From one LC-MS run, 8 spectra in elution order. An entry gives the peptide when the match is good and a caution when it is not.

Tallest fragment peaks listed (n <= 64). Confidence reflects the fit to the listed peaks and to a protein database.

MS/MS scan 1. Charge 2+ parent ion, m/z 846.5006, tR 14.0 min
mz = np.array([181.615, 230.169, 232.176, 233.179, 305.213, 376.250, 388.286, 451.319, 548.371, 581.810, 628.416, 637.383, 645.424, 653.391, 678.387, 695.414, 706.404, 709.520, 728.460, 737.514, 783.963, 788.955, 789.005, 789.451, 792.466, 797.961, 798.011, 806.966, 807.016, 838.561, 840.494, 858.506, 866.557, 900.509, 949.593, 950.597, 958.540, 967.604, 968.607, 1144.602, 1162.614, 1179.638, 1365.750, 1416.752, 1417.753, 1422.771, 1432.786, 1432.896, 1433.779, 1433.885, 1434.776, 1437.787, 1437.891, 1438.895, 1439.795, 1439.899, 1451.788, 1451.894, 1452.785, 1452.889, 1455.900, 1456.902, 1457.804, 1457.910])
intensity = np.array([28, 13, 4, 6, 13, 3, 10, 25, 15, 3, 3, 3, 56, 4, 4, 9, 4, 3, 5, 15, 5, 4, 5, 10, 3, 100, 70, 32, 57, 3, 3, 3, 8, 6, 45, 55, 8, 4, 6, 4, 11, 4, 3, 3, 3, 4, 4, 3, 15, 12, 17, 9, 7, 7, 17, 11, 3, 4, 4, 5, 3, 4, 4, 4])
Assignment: no peptide assigned

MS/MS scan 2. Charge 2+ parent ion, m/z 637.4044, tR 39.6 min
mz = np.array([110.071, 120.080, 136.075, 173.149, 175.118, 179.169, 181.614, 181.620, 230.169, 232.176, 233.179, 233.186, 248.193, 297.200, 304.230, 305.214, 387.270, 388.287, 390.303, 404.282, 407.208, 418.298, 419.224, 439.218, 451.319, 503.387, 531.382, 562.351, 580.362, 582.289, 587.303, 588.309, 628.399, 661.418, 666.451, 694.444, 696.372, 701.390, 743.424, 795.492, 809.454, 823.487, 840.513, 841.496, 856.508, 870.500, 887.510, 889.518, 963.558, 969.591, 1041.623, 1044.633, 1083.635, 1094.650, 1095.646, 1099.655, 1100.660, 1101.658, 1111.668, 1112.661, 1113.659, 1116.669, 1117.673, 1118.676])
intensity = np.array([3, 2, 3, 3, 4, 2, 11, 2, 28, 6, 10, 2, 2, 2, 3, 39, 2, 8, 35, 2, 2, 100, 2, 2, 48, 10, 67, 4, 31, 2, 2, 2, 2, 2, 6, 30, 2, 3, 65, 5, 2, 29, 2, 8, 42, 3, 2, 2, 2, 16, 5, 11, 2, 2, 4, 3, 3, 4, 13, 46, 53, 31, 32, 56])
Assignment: unknown

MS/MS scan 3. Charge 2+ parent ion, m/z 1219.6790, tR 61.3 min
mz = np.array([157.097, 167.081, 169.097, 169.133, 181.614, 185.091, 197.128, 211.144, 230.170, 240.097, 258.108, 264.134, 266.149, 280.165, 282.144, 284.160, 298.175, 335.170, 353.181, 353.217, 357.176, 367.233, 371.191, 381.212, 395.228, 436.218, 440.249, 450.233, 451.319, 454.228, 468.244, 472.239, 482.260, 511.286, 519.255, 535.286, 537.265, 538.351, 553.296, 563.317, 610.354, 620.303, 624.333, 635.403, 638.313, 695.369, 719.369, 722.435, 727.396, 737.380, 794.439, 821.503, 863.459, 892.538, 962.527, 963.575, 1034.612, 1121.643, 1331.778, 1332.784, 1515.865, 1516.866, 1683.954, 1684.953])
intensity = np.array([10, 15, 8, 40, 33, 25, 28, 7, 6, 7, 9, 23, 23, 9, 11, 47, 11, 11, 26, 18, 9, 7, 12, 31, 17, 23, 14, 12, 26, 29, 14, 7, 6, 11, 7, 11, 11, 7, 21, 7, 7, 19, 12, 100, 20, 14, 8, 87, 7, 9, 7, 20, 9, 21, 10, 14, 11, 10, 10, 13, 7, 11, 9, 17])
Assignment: not identified

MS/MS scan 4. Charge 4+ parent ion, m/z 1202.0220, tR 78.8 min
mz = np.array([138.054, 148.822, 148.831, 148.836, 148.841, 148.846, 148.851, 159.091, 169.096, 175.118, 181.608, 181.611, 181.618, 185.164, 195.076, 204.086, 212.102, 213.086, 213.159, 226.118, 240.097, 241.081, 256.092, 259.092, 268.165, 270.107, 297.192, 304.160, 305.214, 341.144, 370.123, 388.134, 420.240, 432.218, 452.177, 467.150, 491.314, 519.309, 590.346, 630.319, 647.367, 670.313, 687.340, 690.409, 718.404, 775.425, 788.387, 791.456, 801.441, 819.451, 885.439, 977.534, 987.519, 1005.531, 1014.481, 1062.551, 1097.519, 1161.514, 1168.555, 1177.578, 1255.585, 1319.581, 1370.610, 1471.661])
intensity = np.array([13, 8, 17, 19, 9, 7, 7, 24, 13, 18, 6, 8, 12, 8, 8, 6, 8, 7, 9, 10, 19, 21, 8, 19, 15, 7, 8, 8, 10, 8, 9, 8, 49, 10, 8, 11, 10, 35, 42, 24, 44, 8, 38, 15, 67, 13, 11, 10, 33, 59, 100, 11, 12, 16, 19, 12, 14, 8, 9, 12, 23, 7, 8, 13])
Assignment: not identified

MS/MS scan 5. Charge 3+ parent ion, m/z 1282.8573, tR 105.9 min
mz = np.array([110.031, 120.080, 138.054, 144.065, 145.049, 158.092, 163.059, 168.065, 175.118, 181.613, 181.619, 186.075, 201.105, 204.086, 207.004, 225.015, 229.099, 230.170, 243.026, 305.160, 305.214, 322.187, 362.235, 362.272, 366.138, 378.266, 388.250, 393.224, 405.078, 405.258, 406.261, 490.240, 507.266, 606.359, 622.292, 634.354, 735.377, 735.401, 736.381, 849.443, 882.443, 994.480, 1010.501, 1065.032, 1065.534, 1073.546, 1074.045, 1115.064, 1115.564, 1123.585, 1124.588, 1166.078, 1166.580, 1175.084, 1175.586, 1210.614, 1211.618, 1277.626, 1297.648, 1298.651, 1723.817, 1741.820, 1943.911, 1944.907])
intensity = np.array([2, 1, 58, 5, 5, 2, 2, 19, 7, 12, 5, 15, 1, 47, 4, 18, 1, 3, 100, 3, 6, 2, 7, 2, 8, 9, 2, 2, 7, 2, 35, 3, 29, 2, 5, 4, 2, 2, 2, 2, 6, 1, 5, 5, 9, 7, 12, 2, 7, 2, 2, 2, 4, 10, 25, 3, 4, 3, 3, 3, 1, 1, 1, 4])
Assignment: unknown

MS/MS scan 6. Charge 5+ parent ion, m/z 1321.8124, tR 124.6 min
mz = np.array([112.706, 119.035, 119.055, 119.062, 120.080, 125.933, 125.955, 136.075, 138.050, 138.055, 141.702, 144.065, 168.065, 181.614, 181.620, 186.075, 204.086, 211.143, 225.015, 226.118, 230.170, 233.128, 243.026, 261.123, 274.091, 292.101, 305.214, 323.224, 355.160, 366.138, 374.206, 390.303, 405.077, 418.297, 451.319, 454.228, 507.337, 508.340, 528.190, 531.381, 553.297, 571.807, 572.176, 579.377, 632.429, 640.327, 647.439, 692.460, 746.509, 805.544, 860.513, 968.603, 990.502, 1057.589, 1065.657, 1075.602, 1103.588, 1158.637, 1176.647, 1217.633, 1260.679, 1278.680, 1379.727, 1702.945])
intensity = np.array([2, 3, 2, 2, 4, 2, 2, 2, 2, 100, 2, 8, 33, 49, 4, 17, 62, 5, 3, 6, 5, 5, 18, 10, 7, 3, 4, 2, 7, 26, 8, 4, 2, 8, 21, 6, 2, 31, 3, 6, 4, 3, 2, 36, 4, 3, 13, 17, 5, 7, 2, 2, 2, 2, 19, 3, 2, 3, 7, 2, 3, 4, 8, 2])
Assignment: no peptide assigned

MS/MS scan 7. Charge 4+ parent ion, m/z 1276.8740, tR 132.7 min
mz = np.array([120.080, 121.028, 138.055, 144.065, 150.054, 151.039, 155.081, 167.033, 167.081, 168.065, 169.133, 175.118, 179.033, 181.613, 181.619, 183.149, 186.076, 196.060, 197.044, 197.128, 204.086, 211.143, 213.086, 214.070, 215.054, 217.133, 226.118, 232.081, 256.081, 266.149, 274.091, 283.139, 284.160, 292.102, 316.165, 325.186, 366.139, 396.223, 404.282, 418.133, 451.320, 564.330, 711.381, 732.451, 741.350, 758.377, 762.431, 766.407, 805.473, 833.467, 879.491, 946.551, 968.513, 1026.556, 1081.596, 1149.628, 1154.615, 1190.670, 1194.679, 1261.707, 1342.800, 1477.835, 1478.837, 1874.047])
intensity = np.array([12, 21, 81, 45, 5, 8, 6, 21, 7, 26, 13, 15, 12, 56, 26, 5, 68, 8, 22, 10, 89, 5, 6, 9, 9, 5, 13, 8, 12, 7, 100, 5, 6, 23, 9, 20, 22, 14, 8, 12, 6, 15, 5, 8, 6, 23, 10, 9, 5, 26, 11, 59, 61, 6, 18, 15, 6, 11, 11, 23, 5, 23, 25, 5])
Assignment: not identified

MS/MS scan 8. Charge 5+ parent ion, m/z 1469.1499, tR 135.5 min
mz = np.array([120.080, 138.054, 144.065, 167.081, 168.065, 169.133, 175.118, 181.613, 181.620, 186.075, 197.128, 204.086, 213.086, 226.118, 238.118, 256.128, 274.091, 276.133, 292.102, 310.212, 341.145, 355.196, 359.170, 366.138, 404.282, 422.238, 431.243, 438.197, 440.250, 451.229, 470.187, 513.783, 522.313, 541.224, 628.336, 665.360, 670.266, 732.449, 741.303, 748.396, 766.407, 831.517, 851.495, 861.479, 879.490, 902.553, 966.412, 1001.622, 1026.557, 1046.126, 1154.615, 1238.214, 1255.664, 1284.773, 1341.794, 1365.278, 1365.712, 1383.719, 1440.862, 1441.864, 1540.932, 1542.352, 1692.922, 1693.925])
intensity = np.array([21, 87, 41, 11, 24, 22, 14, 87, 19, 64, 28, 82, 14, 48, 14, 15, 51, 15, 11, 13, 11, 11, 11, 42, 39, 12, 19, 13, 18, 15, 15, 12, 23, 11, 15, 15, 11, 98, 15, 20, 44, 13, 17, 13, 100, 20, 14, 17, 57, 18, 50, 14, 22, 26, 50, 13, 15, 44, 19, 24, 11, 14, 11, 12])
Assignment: no reliable match

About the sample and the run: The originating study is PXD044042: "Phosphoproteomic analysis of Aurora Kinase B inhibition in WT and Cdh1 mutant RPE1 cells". The biological material was derived from Homo sapiens. Urea lysis, reduction/alkylation, LysC/trypsin digestion, TMT16 labelling, pooling, Fe-NTA phosphopeptide enrichment, StageTip desalting; hrMS2 on Orbitrap Eclipse (flow-through fractionated by basic reverse phase for RTS-SPS-MS3). Sample conditions: strain: RPE1; material: cells; tmt mix: wild type and Cdh1 mutant, barasertib and untreated. The sample was digested using trypsin. Acquisition: HCD on Orbitrap Eclipse.